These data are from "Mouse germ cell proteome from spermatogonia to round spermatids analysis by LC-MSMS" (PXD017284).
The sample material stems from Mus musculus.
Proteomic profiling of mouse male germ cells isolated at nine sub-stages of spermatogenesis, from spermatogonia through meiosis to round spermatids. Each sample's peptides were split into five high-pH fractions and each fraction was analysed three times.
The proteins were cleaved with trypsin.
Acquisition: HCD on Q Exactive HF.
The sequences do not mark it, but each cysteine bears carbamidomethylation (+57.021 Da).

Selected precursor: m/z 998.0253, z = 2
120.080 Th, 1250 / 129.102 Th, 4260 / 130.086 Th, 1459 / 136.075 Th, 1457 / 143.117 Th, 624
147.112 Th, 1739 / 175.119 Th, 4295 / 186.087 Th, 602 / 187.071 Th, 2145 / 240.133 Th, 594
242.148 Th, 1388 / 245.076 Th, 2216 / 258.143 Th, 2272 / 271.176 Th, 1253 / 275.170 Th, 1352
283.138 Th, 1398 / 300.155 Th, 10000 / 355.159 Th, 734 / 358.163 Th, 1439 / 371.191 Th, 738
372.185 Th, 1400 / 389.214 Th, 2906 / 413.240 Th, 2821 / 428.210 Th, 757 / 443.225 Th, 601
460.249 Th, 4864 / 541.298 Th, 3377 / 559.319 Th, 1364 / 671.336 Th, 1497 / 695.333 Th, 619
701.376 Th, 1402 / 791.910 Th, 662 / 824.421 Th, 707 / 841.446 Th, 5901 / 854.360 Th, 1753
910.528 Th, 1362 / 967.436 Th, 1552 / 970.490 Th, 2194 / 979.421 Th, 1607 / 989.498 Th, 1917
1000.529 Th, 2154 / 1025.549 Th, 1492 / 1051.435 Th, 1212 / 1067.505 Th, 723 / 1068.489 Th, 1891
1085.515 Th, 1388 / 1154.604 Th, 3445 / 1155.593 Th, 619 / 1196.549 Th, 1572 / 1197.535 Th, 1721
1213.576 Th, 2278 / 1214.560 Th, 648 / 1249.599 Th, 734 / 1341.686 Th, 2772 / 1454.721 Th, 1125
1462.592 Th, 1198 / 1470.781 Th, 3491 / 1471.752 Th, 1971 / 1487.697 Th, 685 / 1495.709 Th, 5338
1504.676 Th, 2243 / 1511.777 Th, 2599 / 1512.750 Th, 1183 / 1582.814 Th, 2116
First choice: DALLAGLKQDEPGQVANQK (prob. 0.99)
Molecular formula: C85H143N25O30
Calculated mass: 1994.0433 Da
Precursor error: -3.6 ppm
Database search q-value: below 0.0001
Protein's organism: Mus musculus
Measured neutral mass: 1994.036 Da
Fragment annotation:
| m/z | ion |
|---|---|
| 300.155 | b3 |
| 841.446 | y8 |
| 460.249 | y4 |
| 129.102 | y1-H2O |
| 1154.604 | b11 |
| 541.298 | b6 |
| 389.214 | y3 |
| 413.240 | b4 |
| 1341.686 | y12 |
| 1511.777 | y14 |
| 1213.576 | y11 |
| 258.143 | y2-NH3 |
| 245.076 | int(DE) |
| 970.490 | y9 |
| 187.071 | b2 |
| 1582.814 | y15 |
| 989.498 | prec-NH3++ |
| 1068.489 | y10-NH3 |
| 147.112 | y1 |
| 1196.549 | y11-NH3 |
| 671.336 | y12++ |
| 1025.549 | b10 |
| 130.086 | y1-NH3 |
| 372.185 | y3-NH3 |
| 283.138 | int(PGQ) |
| 242.148 | int(LAG) |
| 1085.515 | y10 |
| 559.319 | y5 |
| 910.528 | b9 |
| 275.170 | y2 |
| 1067.505 | y10-H2O |
| 824.421 | y8-NH3 |
| 791.910 | y15++ |
| 186.087 | int(GQ) |
| 443.225 | y4-NH3 |